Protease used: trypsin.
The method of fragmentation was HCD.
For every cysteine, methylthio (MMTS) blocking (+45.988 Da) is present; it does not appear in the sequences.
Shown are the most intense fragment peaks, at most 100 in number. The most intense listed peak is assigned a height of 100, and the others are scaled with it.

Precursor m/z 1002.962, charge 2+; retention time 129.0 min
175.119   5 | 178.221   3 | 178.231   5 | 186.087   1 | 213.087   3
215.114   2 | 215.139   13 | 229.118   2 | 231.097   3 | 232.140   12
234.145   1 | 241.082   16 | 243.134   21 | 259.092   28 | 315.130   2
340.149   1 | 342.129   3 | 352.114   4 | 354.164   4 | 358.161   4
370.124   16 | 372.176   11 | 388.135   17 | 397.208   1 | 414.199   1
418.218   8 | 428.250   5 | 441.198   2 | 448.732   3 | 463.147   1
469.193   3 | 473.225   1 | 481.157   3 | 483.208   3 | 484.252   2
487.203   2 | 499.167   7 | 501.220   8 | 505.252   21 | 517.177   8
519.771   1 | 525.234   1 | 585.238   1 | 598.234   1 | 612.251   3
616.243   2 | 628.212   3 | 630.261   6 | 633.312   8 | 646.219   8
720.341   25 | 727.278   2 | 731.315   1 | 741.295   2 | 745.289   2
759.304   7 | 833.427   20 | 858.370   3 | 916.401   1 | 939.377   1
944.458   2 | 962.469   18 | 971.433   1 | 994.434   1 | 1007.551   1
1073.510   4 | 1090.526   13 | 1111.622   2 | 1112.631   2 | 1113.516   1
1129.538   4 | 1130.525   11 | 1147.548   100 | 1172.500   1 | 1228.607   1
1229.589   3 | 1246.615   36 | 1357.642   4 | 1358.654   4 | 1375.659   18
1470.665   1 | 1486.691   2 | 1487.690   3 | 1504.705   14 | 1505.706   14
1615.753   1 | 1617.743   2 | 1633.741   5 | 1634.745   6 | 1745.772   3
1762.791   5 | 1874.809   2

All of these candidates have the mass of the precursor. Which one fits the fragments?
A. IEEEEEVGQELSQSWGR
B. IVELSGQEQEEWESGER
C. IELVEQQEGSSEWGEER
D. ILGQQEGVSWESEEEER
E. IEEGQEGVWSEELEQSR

A, i.e. IEEEEEVGQELSQSWGR. Matched b and y fragment ions: 22 for A, 1 for B, 3 for C, 1 for D and 6 for E.

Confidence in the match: 99%
Explained peaks:
175.119  y1
186.087  int GQ
215.114  y2-NH3
215.139  a2
229.118  int EV
231.097  int EE-CO
232.140  y2
241.082  int EE-H2O
243.134  b2
259.092  int EE
315.130  int GQE
340.149  int EEV-H2O
354.164  b3-H2O
358.161  int EEV
370.124  int EEE-H2O
372.176  b3
388.135  int EEE
414.199  int EVGQ
418.218  y3
473.225  y8-NH3++
483.208  b4-H2O
487.203  int EEEV
501.220  b4
505.252  y4
517.177  int EEEE
612.251  b5-H2O
630.261  b5
633.312  y5
720.341  y6
741.295  b6-H2O
759.304  b6
833.427  y7
858.370  b7
944.458  y8-H2O
962.469  y8
1073.510  y9-NH3
1090.526  y9
1129.538  y10-H2O
1130.525  y10-NH3
1147.548  y10
1172.500  b10
1228.607  y11-H2O
1229.589  y11-NH3
1246.615  y11
1357.642  y12-H2O
1358.654  y12-H2O M+1
1375.659  y12
1486.691  y13-H2O
1487.690  y13-H2O M+1
1504.705  y13
1505.706  y13 M+1
1633.741  y14
1634.745  y14 M+1
1745.772  y15-NH3
1762.791  y15
1874.809  y16-NH3